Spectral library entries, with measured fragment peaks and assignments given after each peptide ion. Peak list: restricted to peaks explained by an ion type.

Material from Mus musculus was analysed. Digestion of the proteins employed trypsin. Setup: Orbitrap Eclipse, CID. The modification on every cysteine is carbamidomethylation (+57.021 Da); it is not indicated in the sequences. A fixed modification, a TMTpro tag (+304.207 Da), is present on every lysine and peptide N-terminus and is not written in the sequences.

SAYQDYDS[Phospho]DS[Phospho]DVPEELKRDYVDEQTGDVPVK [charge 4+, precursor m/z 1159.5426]
451.320	20	y1
550.388	5	y2
647.441	100	y3
746.509	40	y4
869.432	33	b5
918.556	14	y6
942.510	39	y19^3
975.533	33	y20^3
1013.877	5	y21^3
1019.606	8	y7
1032.497	6	b6
1069.545	10	y22^3
1082.154	6	b21^3
1120.495	7	b22^3
1147.522	22	b7
1216.544	5	b8-H3PO4
1258.693	5	y9-H2O
1276.705	22	y9
1297.222	14	b27^3
1330.245	28	b28^3
1391.734	7	y10
1429.544	11	b9
1613.593	12	b11-H3PO4
1653.858	9	y12
1711.573	10	b11
1810.639	20	b12
Reliability: 98%

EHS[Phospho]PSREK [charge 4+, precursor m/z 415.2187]
277.156	3	b2-H2O^2
286.162	18	b2^2
305.214	12	whole tag
307.521	2	y5^3
320.672	33	b3-H3PO4^2
360.172	2	b6^3
360.655	3	b3-H2O^2
369.661	44	b3^2
403.185	3	b7^3
408.873	4	y7^3
434.257	22	b1
451.320	4	y1
451.772	5	y5-H2O^2
460.778	100	y5^2
495.288	19	y6-H3PO4^2
535.272	4	y6-H2O^2
544.277	10	y6^2
563.818	7	y7-H3PO4^2
571.315	2	b2
580.362	3	y2
Reliability: 90%

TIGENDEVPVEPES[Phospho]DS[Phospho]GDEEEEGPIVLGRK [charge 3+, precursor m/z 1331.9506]
519.346	3	b2
572.380	9	y8^2
636.902	3	y9^2
664.443	6	y3
701.423	4	y10^2
705.410	3	b4
765.944	3	y11^2
777.526	6	y4
821.459	4	y12-H2O^2
830.465	11	y12^2
876.594	4	y5
916.488	10	y14^2
934.480	18	b6
951.000	10	y15-H3PO4^2
999.990	10	y15^2
1008.513	3	y16-H3PO4^2
1063.523	21	b7
1092.013	4	y17-H3PO4^2
1134.596	5	a8
1143.753	7	y8
1144.580	6	b8-H2O
1162.590	100	b8
1205.060	22	y19-H3PO4^2
1254.049	12	y19^2
1272.796	3	y9
1309.571	7	y20-H2O^2
1358.709	18	b10
1367.642	23	y22-H3PO4^2
1368.144	50	y22-H3PO4^2 M+1
1416.630	19	y22^2
1417.133	40	y22^2 M+1
1470.739	3	b11-NH3
1487.754	40	b11
1522.183	4	y24-NH3^2
1659.922	4	y12
1713.848	4	b13
1897.894	3	b15-H3PO4
1995.871	4	b15
Reliability: 99%

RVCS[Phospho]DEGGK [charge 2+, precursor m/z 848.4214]
305.214	16	whole tag
451.320	10	y1
461.316	15	b1
547.353	8	y3-H2O
565.363	36	y3
676.395	66	y4-H2O
694.405	100	y4
720.414	13	b3
789.435	23	b4-H3PO4
809.431	23	y5
878.453	17	y6-H3PO4
904.463	96	b5-H3PO4
1002.440	37	b5
1033.505	29	b6-H3PO4
1131.483	13	b6
1137.552	16	y8-H3PO4
1235.530	9	y8
Reliability: 99%